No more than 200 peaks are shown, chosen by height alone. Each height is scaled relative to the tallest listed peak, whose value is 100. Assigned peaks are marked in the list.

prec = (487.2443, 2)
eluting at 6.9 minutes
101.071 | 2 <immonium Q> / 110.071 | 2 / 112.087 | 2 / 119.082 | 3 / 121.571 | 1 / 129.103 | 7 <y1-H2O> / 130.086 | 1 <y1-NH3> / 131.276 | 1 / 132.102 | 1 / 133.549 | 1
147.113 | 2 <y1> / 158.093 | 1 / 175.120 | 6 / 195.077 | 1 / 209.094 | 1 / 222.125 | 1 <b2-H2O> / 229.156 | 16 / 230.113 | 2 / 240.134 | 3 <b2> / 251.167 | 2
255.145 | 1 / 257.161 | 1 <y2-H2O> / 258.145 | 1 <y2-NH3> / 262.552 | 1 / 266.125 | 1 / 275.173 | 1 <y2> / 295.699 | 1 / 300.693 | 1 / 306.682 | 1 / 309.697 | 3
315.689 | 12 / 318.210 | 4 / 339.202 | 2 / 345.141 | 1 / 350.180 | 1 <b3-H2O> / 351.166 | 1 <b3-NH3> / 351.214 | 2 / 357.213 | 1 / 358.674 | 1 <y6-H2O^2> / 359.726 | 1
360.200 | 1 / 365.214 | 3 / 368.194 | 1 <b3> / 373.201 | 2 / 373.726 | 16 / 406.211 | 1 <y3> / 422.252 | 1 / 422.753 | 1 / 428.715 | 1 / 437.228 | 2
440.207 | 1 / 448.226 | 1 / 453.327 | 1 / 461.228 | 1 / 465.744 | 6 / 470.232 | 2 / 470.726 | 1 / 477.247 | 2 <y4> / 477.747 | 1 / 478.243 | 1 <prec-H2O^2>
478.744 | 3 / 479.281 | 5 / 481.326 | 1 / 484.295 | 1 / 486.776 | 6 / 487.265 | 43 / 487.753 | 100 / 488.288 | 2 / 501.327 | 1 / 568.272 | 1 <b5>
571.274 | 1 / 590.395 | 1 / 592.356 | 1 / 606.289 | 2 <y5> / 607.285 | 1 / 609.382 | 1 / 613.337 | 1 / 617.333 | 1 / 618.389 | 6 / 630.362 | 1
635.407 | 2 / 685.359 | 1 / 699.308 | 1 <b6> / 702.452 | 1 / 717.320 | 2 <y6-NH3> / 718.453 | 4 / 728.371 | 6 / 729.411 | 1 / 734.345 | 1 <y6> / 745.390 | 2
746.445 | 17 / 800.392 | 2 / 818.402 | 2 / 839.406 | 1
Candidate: (pyro)-QKQEAMQK (probable)
Mods: cyclisation to pyroglutamate on the N-terminus | Molecular formula: C40H68N12O14S | Theoretical neutral mass: 972.4699 Da | Intensity explained: 9% | Cleavages seen: 6 of 7 | Measured neutral mass: 972.474 Da | Order not fixed by the main ion series: Q1-K2

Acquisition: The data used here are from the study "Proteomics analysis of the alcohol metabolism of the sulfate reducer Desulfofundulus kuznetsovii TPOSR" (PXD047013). The biological source of the sample is Desulfofundulus sp. TPOSR. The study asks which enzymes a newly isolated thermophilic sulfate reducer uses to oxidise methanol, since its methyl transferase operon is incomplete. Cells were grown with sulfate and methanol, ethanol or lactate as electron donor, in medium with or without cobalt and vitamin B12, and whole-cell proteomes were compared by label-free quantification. Conditions of this sample: strain: TPOSR (DSM 110707); genome: GCF_011393055.1; material: cells; treatment: methanol (20 mM) as electron donor; time: mid-exponential phase. The peptides come from proteins digested with trypsin. Tandem mass spectra were obtained on Orbitrap Exploris 480 by means of HCD fragmentation.